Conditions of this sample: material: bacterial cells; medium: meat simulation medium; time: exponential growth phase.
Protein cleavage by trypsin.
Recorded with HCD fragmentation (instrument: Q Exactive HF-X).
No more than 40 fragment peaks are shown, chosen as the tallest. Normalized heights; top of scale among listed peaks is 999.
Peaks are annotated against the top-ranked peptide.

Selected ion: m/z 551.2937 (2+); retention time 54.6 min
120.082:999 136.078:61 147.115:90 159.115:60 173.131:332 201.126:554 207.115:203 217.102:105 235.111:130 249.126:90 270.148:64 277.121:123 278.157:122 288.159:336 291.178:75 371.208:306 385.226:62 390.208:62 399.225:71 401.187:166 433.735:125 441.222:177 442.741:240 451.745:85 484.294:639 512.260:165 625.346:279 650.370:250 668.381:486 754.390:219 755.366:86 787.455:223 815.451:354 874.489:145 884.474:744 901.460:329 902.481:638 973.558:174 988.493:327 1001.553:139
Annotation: 120.082 = imm(F), 136.078 = imm(Y), 147.115 = y1, 173.131 = a2, 201.126 = b2, 278.157 = y2, 390.208 = FEL internal, 441.222 = y3, 512.260 = y4, 625.346 = y5, 754.390 = y6, 901.460 = y7, 988.493 = y8
Top candidate: LSFELAYMK
Chance of being right: 0.99
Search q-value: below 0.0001